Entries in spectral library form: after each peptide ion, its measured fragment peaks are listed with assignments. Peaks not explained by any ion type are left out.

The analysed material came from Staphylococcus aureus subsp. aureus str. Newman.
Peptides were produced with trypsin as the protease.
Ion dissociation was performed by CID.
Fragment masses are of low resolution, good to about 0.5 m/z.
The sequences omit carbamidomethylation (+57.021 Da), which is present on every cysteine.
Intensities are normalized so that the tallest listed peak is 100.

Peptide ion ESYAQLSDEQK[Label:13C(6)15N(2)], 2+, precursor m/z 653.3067
362.1		19 = b3-H2O
394.3		5 = y3-H2O
412.3		4 = y3
423.3		5 = a4
433.2		29 = b4-H2O
527.3		28 = y4
545.2		22 = y9++
561.3		37 = b5-H2O
579.2		11 = b5
596.4		5 = y5-H2O
614.3		100 = y5
644.0		56 = precursor-H2O++
674.3		46 = b6-H2O
692.5		10 = b6
709.5		5 = y6-H2O
710.4		5 = y6-NH3
727.4		88 = y6
761.3		12 = b7-H2O
779.5		8 = b7
837.4		6 = y7-H2O
838.5		14 = y7-NH3
855.5		44 = y7
894.5		5 = b8
926.6		28 = y8
1089.7		6 = y9
1151.6		10 = b10
Posterior probability: 99%

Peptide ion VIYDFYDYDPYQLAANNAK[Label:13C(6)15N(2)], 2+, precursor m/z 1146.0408
454.4		6 = y4
491.4		5 = b4
525.4		21 = y5
596.4		13 = y6
610.5		6 = a5
621.4		4 = b5-NH3
638.4		11 = b5
688.5		4 = y12++
709.5		12 = y7
783.5		5 = b6-H2O
801.4		15 = b6
820.5		5 = y8-NH3
837.7		13 = y8
838.7		6 = y8 iso1
898.5		3 = b7-H2O
916.5		17 = b7
917.6		5 = b7 iso1
1000.6		4 = y9
1079.6		38 = b8
1096.8		8 = y18++
1097.7		100 = y10
1098.7		30 = y10 iso1
1194.6		22 = b9
1212.7		83 = y11
1213.7		28 = y11 iso1
1375.8		36 = y12
1376.8		20 = y12 iso1
1454.8		8 = b11
1455.7		5 = b11 iso1
1490.9		33 = y13
1491.9		33 = y13 iso1
1582.9		5 = b12
1653.8		23 = y14
1654.8		14 = y14 iso1
1695.9		8 = b13
1748.8		4 = b14-H2O
1767.0		10 = b14
1837.9		5 = b15
1952.1		4 = b16
1953.0		4 = b16 iso1
Posterior probability: 99%

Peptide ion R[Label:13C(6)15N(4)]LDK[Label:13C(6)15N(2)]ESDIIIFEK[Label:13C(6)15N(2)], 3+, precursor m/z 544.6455
266.2		14 = y2-H2O or b4++
374.3		17 = b6++
395.3		32 = b3
422.8		34 = b7-H2O++
431.5		99 = b7++ or y3
488.4		58 = b8++
535.9		41 = b9-H2O++
601.5		16 = b10++
657.5		100 = y5
658.5		23 = y5 iso1
770.5		48 = y6
771.5		15 = y6 iso1
844.5		11 = b7-H2O
862.5		15 = b7
972.7		23 = y8
975.6		23 = b8
Posterior probability: 99%